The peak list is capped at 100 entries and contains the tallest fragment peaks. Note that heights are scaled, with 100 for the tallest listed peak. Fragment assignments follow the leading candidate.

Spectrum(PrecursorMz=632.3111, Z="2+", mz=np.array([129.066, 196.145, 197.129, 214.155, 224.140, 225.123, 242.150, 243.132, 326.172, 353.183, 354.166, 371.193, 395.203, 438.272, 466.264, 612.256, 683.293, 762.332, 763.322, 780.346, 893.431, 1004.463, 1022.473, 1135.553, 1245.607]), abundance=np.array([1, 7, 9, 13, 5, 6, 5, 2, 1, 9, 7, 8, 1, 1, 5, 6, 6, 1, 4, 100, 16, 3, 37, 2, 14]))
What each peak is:
mz,ion
129.07,AG internal
214.16,a2
224.14,b2-H2O
225.12,b2-NH3
242.15,b2
243.13,IE internal
353.18,b3-H2O
354.17,b3-NH3
371.19,b3
395.20,y3
466.26,b4-H2O
612.26,y5
683.29,y6
763.32,y7-NH3
780.35,y7
893.43,y8
1004.46,y9-H2O
1022.47,y9
1135.55,y10
Likeliest peptide: QIELPAGC[+57.0215]YGR - high
Modifications: carbamidomethylation on C8
Chemical formula: C54H86N16O17S
Theoretical neutral mass: 1262.6078 Da
Precursor error: -0.1 ppm
Bonds covered: 7 of 10
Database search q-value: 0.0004
Protein match: Deoxyuridine 5'-triphosphate nucleotidohydrolase (LOC113499695, A0A7E5W6C9)
Organism: Trichoplusia ni
Peptide ends: one end was not made by the enzyme

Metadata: Species in the dataset: Spodoptera frugiperda and Trichoplusia ni. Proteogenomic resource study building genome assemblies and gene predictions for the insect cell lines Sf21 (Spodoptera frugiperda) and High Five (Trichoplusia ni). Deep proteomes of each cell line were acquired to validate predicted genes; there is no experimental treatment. Recorded for this sample: strain: High Five; material: cells; extract: tryptic peptides, high pH reversed-phase prefractionated; method: MaxQuant Andromeda peak list, HCD FTMS. The proteins had been digested by trypsin. Charge deconvolution was applied to those fragments whose charge was readable.